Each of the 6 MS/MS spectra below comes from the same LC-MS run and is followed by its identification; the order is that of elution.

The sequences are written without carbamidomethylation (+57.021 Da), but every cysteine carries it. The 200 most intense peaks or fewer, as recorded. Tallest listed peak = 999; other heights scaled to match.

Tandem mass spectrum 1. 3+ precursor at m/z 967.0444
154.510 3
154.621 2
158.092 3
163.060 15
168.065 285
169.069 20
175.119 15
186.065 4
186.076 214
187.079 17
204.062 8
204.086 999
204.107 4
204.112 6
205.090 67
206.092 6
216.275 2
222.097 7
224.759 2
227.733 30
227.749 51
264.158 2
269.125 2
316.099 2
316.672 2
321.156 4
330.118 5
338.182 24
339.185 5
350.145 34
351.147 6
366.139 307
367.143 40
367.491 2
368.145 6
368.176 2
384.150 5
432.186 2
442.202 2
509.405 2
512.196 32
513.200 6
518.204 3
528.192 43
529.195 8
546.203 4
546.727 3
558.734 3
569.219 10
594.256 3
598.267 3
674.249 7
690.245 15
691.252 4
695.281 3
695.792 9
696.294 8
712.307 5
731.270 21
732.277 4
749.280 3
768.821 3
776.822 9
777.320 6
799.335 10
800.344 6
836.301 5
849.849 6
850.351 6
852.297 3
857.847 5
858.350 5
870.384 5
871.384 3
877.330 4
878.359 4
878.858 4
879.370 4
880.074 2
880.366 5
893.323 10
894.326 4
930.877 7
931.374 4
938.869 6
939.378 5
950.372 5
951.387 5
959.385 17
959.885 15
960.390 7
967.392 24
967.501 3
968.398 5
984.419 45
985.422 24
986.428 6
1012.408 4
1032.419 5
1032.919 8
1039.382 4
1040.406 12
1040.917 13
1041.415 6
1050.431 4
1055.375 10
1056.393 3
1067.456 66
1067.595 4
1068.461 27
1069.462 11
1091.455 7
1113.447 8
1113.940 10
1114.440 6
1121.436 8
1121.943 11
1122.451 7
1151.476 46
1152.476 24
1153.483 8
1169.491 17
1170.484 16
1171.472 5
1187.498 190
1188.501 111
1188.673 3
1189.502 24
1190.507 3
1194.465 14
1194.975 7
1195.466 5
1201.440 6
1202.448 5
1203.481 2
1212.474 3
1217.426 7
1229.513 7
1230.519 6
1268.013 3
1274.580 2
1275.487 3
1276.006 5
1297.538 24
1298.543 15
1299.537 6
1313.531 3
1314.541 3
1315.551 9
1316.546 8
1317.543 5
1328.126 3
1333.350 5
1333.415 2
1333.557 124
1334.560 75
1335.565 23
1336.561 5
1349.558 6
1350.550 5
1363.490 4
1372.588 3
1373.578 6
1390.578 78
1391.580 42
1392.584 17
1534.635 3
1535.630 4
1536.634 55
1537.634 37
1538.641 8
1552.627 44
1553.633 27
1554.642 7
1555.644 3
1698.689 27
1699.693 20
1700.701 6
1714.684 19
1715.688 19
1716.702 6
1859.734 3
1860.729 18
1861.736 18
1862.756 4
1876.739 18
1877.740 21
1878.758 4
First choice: NASNMEYR plus an N-glycan near 1915 Da; its composition is open
How sure: probable
Could also be: none in contention
Fragment annotation: y1 175.119; y2 338.182; HexNAc-2H2O oxonium 168.065; HexNAc-H2O oxonium 186.076; HexNAc oxonium 204.086; HexHexNAc oxonium 366.139; HexHexNAcFuc oxonium 512.196; Hex2HexNAc oxonium 528.192; Y0 984.419; Y1 1187.498; Y1+Fuc 1333.557; Y2 1390.578; Y2+Fuc 1536.634; Y3 1552.627; Y4 1714.684; Y5 1876.739; HexNAc-2H2O oxonium 13C 169.069; HexNAc-H2O oxonium 13C 187.079; HexNAc oxonium 13C 205.090; HexNAc oxonium 13C2 206.092; y2 13C 339.185; HexHexNAc oxonium 13C 367.143; HexHexNAc oxonium 13C2 368.145; HexHexNAcFuc oxonium 13C 513.200; Hex2HexNAc oxonium 13C 529.195; Y0 13C 985.422; Y0 13C2 986.428; Y1 13C 1188.501; Y1 13C2 1189.502; Y1 13C3 1190.507; Y1+Fuc 13C 1334.560; Y1+Fuc 13C2 1335.565; Y1+Fuc 13C3 1336.561; Y2 13C 1391.580; Y2 13C2 1392.584; Y2+Fuc 13C 1537.634; Y2+Fuc 13C2 1538.641; Y3 13C 1553.633; Y3 13C2 1554.642; Y3 13C3 1555.644; Y4 13C 1715.688; Y4 13C2 1716.702; Y5 13C 1877.740; Y5 13C2 1878.758

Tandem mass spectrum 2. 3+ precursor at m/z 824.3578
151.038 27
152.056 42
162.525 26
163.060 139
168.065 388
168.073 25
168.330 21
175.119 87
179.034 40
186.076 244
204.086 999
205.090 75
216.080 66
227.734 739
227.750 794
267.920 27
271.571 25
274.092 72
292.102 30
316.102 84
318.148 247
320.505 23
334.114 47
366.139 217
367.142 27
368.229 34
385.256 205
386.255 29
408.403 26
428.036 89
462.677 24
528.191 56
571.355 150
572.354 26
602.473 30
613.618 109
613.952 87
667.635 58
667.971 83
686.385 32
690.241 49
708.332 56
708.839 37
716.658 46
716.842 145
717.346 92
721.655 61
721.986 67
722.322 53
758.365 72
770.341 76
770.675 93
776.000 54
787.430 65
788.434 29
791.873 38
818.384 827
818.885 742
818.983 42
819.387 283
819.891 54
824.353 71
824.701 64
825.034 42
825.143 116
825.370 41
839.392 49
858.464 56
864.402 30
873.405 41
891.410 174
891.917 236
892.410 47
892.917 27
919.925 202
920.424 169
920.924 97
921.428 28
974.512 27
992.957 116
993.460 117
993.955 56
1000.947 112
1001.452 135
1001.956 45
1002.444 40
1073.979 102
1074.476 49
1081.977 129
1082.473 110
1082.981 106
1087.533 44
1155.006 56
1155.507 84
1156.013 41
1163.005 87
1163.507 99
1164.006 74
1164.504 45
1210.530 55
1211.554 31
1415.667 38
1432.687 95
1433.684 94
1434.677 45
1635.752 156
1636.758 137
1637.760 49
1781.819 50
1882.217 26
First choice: GCKDNATDSVPLR with an N-glycan of about 1038 Da, composition not settled
How sure: probable
Could also be: none in contention
Fragment annotation: y1 175.119; y3 385.256; y5 571.355; y6 686.385; y7 787.430; y8 858.464; y10 1087.533; y3-NH3 368.229; HexNAc-2H2O oxonium 168.065; HexNAc-H2O oxonium 186.076; HexNAc oxonium 204.086; HexHexNAc oxonium 366.139; Hex2HexNAc oxonium 528.191; Y2 3+ 613.618; Y3 3+ 667.635; Y0 2+ 716.842; Y4 3+ 721.655; Y1 2+ 818.384; Y1+Fuc 2+ 891.410; Y2 2+ 919.925; Y2+Fuc 2+ 992.957; Y3 2+ 1000.947; Y4 2+ 1081.977; Y5 2+ 1163.005; Y0 1432.687; Y1 1635.752; Y1+Fuc 1781.819; precursor 3+ 824.353; HexNAc oxonium 13C 205.090; HexHexNAc oxonium 13C 367.142; y3 13C 386.255; y5 13C 572.354; Y2 3+ 13C 613.952; Y3 3+ 13C 667.971; Y0 2+ 13C 717.346; Y4 3+ 13C 721.986; Y4 3+ 13C2 722.322; y7 13C 788.434; Y1 2+ 13C 818.885; Y1 2+ 13C2 819.387; Y1 2+ 13C3 819.891; Y1+Fuc 2+ 13C 891.917; Y2 2+ 13C 920.424; Y2 2+ 13C2 920.924; Y2 2+ 13C3 921.428; Y2+Fuc 2+ 13C 993.460; Y2+Fuc 2+ 13C2 993.955; Y3 2+ 13C 1001.452; Y3 2+ 13C2 1001.956; Y4 2+ 13C 1082.473; Y4 2+ 13C2 1082.981; Y5 2+ 13C 1163.507; Y5 2+ 13C2 1164.006; Y5 2+ 13C3 1164.504; Y0 13C 1433.684; Y0 13C2 1434.677; Y1 13C 1636.758; Y1 13C2 1637.760

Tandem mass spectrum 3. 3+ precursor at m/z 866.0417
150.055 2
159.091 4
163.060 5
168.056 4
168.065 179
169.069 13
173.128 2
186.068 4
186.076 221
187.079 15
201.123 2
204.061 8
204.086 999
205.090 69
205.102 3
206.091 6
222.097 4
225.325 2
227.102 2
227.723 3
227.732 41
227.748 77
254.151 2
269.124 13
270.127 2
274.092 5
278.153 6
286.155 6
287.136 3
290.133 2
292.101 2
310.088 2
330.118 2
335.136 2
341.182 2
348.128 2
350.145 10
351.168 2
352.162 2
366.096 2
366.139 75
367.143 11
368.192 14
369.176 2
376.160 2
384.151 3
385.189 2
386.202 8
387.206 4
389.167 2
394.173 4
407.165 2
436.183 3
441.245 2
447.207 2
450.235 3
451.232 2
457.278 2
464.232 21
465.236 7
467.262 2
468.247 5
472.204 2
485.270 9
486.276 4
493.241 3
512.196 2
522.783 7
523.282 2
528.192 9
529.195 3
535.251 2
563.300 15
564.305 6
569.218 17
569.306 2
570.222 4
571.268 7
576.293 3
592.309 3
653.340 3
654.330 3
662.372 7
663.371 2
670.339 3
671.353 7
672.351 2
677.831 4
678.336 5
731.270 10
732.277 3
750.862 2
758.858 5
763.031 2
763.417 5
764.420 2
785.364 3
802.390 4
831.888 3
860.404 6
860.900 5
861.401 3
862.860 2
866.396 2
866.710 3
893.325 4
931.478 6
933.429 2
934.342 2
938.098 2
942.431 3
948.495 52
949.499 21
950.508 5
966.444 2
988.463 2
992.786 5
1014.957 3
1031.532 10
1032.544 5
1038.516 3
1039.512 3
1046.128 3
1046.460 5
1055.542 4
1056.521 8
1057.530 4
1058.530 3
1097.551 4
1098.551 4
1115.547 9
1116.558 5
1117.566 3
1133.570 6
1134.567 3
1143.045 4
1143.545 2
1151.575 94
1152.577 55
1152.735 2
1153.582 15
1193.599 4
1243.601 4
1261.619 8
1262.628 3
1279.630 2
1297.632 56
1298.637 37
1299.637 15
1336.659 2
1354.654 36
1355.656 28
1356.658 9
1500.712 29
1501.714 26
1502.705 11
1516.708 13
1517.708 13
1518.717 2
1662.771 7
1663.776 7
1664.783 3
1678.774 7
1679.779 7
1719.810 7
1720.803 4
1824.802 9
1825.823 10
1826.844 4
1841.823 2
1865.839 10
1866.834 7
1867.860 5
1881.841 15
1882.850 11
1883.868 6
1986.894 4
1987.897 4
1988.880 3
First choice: N[+1647.6132]ATVVWMK
How sure: probable
Could also be: none in contention
Matched intensity: 76%
Fragment annotation: y3 464.232; y4 563.300; b3-H2O 269.124; b4-H2O 368.192; HexNAc-2H2O oxonium 168.065; HexNAc-H2O oxonium 186.076; HexNAc oxonium 204.086; HexHexNAc oxonium 366.139; Y0 948.495; Y1 1151.575; Y1+Fuc 1297.632; Y2 1354.654; Y2+Fuc 1500.712; Y3 1516.708; int TV-CO 173.128; int TV 201.123; int VW 286.155; HexNAc-2H2O oxonium 13C 169.069; HexNAc-H2O oxonium 13C 187.079; HexNAc oxonium 13C 205.090; HexNAc oxonium 13C2 206.091; b3-H2O 13C 270.127; HexHexNAc oxonium 13C 367.143; y3 13C 465.236; y4 13C 564.305; Y0 13C 949.499; Y0 13C2 950.508; Y1 13C 1152.577; Y1 13C2 1153.582; Y1+Fuc 13C 1298.637; Y1+Fuc 13C2 1299.637; Y2 13C 1355.656; Y2 13C2 1356.658; Y2+Fuc 13C 1501.714; Y2+Fuc 13C2 1502.705; Y3 13C 1517.708; Y3 13C2 1518.717

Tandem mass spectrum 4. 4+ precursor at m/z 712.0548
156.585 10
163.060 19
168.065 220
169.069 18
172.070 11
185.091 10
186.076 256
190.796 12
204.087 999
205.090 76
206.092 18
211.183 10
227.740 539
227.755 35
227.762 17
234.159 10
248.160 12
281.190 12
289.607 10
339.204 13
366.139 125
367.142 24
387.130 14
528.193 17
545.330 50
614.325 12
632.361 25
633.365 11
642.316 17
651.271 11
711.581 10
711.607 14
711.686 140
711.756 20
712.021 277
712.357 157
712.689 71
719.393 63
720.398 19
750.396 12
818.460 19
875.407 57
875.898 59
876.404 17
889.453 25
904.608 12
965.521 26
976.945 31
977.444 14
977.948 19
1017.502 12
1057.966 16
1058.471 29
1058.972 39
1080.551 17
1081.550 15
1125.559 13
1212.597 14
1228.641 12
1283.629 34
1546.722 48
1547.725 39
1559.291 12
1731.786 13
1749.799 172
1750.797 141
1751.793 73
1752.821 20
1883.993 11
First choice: GN[+1298.4760]YSCFVSSPSITK
How sure: probable
Could also be: none in contention
Matched intensity: 61%
Fragment annotation: y2 248.160; y5 545.330; y6 632.361; y7 719.393; y8 818.460; y9 965.521; y10 1125.559; y11 1212.597; b2 172.070; HexNAc-2H2O oxonium 168.065; HexNAc-H2O oxonium 186.076; HexNAc oxonium 204.087; HexHexNAc oxonium 366.139; Hex2HexNAc oxonium 528.193; Y1 2+ 875.407; Y2 2+ 976.945; Y3 2+ 1057.966; Y0 1546.722; Y1 1749.799; int SP 185.091; HexNAc-2H2O oxonium 13C 169.069; HexNAc oxonium 13C 205.090; HexNAc oxonium 13C2 206.092; HexHexNAc oxonium 13C 367.142; y6 13C 633.365; y7 13C 720.398; Y2 2+ 13C 977.444; Y2 2+ 13C2 977.948; Y3 2+ 13C 1058.471; Y3 2+ 13C2 1058.972; Y0 13C 1547.725; Y1 13C 1750.797; Y1 13C2 1751.793

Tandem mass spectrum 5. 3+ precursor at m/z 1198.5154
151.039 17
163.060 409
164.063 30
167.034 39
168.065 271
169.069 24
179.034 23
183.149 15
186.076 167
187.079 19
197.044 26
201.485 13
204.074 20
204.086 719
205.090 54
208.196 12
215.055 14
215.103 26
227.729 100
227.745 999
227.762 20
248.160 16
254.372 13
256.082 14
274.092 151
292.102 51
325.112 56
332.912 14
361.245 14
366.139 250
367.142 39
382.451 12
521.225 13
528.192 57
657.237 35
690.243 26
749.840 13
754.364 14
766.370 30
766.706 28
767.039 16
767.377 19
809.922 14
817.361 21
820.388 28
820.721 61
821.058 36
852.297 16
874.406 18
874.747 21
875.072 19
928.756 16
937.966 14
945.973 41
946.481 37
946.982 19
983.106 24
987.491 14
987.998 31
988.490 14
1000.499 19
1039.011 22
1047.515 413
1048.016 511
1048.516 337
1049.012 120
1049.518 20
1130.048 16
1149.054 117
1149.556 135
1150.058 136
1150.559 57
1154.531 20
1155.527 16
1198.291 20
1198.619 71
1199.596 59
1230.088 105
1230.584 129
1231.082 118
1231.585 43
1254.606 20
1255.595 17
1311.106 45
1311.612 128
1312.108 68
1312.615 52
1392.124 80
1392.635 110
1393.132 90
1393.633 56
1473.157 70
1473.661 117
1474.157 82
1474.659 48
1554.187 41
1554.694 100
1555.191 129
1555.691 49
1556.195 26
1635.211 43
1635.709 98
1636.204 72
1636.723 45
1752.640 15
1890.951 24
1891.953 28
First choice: VDCTPLMHSLVYNLTK with an N-glycan of about 1703 Da, composition not settled
How sure: probable
Could also be: none in contention
Fragment annotation: y2 248.160; y3 361.245; b2 215.103; b7 817.361; b9 2+ 521.225; b10 1154.531; HexNAc-2H2O oxonium 168.065; HexNAc-H2O oxonium 186.076; HexNAc oxonium 204.086; HexHexNAc oxonium 366.139; Hex2HexNAc oxonium 528.192; Y2 3+ 766.370; Y3 3+ 820.388; Y4 3+ 874.406; Y0 2+ 945.973; Y1 2+ 1047.515; Y2 2+ 1149.054; Y3 2+ 1230.088; Y4 2+ 1311.106; Y5 2+ 1392.124; Y0 1890.951; HexNAc-2H2O oxonium 13C 169.069; HexNAc-H2O oxonium 13C 187.079; HexNAc oxonium 13C 205.090; HexHexNAc oxonium 13C 367.142; Y2 3+ 13C 766.706; Y2 3+ 13C2 767.039; Y2 3+ 13C3 767.377; Y3 3+ 13C 820.721; Y3 3+ 13C2 821.058; Y4 3+ 13C 874.747; Y0 2+ 13C 946.481; Y0 2+ 13C2 946.982; Y1 2+ 13C 1048.016; Y1 2+ 13C2 1048.516; Y1 2+ 13C3 1049.012; Y2 2+ 13C 1149.556; Y2 2+ 13C2 1150.058; Y2 2+ 13C3 1150.559; b10 13C 1155.527; Y3 2+ 13C 1230.584; Y3 2+ 13C2 1231.082; Y3 2+ 13C3 1231.585; Y4 2+ 13C 1311.612; Y4 2+ 13C2 1312.108; Y4 2+ 13C3 1312.615; Y5 2+ 13C 1392.635; Y5 2+ 13C2 1393.132; Y5 2+ 13C3 1393.633; Y0 13C 1891.953

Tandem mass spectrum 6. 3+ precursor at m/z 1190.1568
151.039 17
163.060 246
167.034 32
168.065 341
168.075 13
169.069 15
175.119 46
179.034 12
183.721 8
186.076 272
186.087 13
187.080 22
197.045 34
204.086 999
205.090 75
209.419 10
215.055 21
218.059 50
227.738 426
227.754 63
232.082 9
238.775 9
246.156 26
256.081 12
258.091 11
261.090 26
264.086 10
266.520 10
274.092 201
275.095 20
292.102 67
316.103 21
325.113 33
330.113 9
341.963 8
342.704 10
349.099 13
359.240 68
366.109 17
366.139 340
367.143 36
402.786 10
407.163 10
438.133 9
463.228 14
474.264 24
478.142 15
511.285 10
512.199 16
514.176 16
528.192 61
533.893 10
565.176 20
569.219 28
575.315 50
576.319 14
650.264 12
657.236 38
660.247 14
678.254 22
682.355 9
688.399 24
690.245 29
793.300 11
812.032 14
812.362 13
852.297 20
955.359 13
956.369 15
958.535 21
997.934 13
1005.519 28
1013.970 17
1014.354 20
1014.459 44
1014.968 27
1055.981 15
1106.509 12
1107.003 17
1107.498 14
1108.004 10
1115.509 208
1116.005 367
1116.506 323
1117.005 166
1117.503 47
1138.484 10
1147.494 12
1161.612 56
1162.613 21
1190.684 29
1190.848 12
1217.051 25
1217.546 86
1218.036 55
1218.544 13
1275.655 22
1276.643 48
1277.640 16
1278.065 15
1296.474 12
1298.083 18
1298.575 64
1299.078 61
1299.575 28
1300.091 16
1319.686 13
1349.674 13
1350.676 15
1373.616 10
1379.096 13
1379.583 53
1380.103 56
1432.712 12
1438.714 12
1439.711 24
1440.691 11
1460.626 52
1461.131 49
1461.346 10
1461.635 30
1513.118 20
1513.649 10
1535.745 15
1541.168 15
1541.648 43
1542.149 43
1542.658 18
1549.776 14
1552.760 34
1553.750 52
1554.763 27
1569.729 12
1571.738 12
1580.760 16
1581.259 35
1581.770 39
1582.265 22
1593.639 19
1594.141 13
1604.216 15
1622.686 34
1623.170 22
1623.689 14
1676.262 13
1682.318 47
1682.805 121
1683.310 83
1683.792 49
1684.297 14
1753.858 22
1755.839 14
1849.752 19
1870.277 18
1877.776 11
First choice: GCMESINYNGVNITDLAR, glycosylated (about 1541 Da of glycan, composition uncertain), taking the precursor as the M+1 isotope peak
How sure: probable
Could also be: none in contention
Fragment annotation: y1 175.119; y2 246.156; y3 359.240; y4 474.264; y5 575.315; y6 688.399; y9 958.535; y12 1349.674; y14 1549.776; b2 218.059; b3 349.099; b4 478.142; b5 565.176; b6 678.254; b8 955.359; b6-H2O 660.247; a6 650.264; HexNAc-2H2O oxonium 168.065; HexNAc-H2O oxonium 186.076; HexNAc oxonium 204.086; HexHexNAc oxonium 366.139; Hex2HexNAc oxonium 528.192; Y0 2+ 1013.970; Y1 2+ 1115.509; Y2 2+ 1217.051; Y3 2+ 1298.083; Y4 2+ 1379.096; int ME 261.090; HexNAc-2H2O oxonium 13C 169.069; HexNAc-H2O oxonium 13C 187.080; HexNAc oxonium 13C 205.090; HexHexNAc oxonium 13C 367.143; y5 13C 576.319; b8 13C 956.369; Y1 2+ 13C 1116.005; Y1 2+ 13C2 1116.506; Y1 2+ 13C3 1117.005; y12 13C 1350.676

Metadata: The proteins had been digested by trypsin. Fragmentation = HCD.